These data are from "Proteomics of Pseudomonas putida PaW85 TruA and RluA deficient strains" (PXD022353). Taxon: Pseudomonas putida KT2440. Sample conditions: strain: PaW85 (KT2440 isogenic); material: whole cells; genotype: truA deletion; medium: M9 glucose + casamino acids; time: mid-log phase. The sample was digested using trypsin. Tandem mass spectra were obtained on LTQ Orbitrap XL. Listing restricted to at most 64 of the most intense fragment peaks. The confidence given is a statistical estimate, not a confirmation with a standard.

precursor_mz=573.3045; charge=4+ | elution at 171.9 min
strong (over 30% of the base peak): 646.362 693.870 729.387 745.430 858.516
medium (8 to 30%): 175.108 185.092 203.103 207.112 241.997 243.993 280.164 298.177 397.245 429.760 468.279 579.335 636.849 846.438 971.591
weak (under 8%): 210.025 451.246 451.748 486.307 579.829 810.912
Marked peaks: 646.362 [y(6)], 745.430 [y(7) +V], 858.516 [y(8) +L], 429.760 [y(8) 2+], 971.591 [y(9) +I], 486.307 [y(9) 2+], 579.335 [y(11) 2+ +GE], 636.849 [y(12) 2+ +D], 693.870 [y(13) 2+ +N], 729.387 [y(14) 2+ +A], 810.912 [y(15) 2+ +Y], 846.438 [y(16) 2+ +A], 203.103 [b(2) +TT], 185.092 [b(2)-H2O], 175.108 [a(2)], 280.164 [internal PSI-H2O], 298.177 [internal PSI], 397.245 [internal PSIV], 468.279 [internal PSIVA]
Top candidate: TTPSIVAYANDGEILVGQSAKR
Match confidence: 99%
Competing matches: none
Chemical formula: C99H164N28O34
Monoisotopic mass: 2289.1965 Da
Error: -3.3 ppm
Explained intensity: 87%
Bonds covered: 11 of 21
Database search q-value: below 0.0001
Neutral mass: 2289.189 Da
Residues whose order the peaks leave open: P3-V6, G12-E13, G17-R22